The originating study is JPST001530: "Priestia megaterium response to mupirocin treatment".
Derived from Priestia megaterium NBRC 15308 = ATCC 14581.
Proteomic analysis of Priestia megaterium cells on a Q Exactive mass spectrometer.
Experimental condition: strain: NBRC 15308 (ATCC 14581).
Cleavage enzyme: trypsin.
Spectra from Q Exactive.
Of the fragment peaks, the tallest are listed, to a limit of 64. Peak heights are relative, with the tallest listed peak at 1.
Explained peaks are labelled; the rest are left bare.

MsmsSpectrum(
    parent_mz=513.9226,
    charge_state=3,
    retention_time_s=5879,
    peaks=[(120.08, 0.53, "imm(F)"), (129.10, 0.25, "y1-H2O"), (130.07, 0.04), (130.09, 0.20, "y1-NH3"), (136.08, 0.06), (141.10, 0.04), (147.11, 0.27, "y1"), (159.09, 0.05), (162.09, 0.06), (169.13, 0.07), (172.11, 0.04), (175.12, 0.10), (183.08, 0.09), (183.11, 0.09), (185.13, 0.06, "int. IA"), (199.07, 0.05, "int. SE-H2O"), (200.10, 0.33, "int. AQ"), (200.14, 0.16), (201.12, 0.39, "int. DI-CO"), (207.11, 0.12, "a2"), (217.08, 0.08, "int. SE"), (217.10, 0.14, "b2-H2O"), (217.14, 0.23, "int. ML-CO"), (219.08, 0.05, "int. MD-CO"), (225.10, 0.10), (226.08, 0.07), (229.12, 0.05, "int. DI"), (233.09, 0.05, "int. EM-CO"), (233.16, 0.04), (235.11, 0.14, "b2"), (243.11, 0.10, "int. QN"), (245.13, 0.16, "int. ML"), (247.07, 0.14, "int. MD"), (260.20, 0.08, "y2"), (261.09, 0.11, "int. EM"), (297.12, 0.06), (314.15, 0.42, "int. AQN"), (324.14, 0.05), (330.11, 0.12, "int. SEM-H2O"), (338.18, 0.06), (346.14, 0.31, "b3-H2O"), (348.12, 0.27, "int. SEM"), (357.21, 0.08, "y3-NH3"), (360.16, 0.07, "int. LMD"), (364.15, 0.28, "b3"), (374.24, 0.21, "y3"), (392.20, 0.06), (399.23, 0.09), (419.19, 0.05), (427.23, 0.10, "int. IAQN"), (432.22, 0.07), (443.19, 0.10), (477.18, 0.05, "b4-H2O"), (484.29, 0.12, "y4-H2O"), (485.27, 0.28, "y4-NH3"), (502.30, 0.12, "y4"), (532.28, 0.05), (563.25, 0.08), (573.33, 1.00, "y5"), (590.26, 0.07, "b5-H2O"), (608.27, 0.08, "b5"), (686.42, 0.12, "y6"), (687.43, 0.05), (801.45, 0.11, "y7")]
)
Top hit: FSEMLMDIAQNIK 99%
Modified residues: none; Formula: C67H110N16O21S2; Backbone bonds with an ion: 10 of 12; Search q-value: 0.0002; Organism: Priestia megaterium; Precursor neutral mass: 1538.746 Da; Residues the ladder does not order: F1-S2, M4-L5